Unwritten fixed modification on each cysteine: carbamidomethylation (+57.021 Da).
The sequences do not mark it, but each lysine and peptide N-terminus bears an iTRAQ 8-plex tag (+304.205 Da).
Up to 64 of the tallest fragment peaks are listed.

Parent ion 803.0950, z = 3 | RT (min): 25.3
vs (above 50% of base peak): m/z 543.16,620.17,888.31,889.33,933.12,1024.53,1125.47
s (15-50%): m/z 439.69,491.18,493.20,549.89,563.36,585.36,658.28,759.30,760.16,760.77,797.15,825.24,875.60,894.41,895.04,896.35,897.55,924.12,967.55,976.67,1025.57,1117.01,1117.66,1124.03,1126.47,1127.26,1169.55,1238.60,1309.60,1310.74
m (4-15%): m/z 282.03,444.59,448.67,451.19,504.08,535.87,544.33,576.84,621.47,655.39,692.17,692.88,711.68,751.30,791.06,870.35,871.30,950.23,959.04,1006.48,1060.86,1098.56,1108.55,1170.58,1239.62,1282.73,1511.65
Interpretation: WEPGNPIAITGAHTDSPALR
Estimated probability: 0.99
Mods: only the fixed ones
Chemical formula: C100[13C]7H167N30[15N]O32
Precursor error: +1.4 ppm
Intensity explained: 85%
Protein match: Aspartyl aminopeptidase 4 (APE4, P38821)
Protein positions: 85-104
Taxon: Saccharomyces cerevisiae
Order not shown by the fragments: P3-N5, P6-I7, G11-A12, P17-A18
Assigned peaks: b5 888.31 | b15++ 933.12 | y5 543.16 | y11 1125.47 | b2 or y12++ 620.17 | y10 1024.53 | b5 isotope 889.33 | y8 896.35 | b7++ 549.89 | b8++ 585.36 | y11 isotope 1126.47 | y7 759.30 | y13 1309.60 | y12 1238.60 | y11++ 563.36 | y10 isotope 1025.57 | precursor-H2O+++ 797.15 | y13 isotope 1310.74 | b8 1169.55 | y8 isotope 897.55 | b13++ 825.24 | b16++ 976.67 | b1 491.18 | b14++ 875.60 | y9 or b16-H2O++ 967.55 | y15++ 760.77 | y7 isotope 760.16 | b15-H2O++ 924.12 | y18++ 894.41 | y6 658.28 | b19++ 1117.01 | y8++ 448.67 | b5-H2O 870.35 | y19++ 959.04 | b7 1098.56 | b10++ 692.17 | y5 isotope 544.33 | y12 isotope 1239.62 | y14++ or b11-H2O++ 711.68 | b9 1282.73 | b12 1511.65 | b18++ 1060.86 | b8 isotope 1170.58 | y13++ 655.39 | y10-H2O 1006.48 | y15-H2O++ 751.30

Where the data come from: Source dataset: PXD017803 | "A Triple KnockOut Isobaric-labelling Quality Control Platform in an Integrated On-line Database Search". The sample derives from Saccharomyces cerevisiae. Digest: trypsin. Which fragmentation method? CID. The fragment scans are low resolution (about ±0.5 m/z).